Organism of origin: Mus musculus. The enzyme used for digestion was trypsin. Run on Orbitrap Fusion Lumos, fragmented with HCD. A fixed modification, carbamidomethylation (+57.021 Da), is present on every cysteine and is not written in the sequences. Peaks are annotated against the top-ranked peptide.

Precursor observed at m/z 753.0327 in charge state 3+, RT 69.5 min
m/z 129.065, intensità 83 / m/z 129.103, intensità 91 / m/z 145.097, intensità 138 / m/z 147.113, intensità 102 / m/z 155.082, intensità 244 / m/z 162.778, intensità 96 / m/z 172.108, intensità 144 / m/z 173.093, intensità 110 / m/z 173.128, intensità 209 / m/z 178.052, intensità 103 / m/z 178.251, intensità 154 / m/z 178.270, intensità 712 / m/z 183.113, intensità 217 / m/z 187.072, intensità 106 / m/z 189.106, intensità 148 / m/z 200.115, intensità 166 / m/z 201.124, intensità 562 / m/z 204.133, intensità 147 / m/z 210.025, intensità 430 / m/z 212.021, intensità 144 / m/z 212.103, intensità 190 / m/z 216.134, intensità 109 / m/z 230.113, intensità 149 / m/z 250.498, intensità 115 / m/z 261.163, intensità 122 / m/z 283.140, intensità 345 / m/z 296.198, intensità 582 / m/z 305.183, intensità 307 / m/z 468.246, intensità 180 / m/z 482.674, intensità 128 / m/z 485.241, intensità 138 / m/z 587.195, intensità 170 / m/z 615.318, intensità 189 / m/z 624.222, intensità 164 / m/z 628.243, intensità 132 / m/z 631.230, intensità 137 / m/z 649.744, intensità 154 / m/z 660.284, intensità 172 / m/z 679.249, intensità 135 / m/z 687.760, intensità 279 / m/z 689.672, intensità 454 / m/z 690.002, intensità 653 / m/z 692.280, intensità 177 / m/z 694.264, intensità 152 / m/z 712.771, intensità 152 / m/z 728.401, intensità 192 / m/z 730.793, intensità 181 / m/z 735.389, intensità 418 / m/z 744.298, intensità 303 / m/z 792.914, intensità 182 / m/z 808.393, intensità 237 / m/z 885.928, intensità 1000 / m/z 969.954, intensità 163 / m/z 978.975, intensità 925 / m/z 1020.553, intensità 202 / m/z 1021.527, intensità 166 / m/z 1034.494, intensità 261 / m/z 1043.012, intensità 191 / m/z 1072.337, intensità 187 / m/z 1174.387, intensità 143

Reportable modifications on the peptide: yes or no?
No modification to report.

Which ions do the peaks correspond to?
147.113  y1 +K
204.133  y2 +G
305.183  y3 +T
468.246  y4 +Y
615.318  y5 +F
728.401  y6 +L
735.389  y12^2+
792.914  y13^2+ +D
885.928  y15^2+ +GE
978.975  y16^2+ +W
1043.012  y17^2+ +Q
173.093  b2 +AT
129.103  y1-H2O
969.954  y16-H2O^2+
1034.494  y17-NH3^2+
155.082  b2-H2O
283.140  b3-H2O
145.097  a2

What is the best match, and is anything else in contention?
#1 ATQWGEDGRPFHFLFYTGK, probability 99%

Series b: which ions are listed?
b2.

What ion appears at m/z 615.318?
m/z 615.318 = y5; the last 5 residues (FYTGK), charge 1+.

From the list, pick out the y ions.
y1, y2, y3, y4, y5, y6, y12, y13, y15, y16 and y17.

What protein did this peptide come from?
Small ribosomal subunit protein uS9m (Mrps9, Q9D7N3), residues 137 to 155.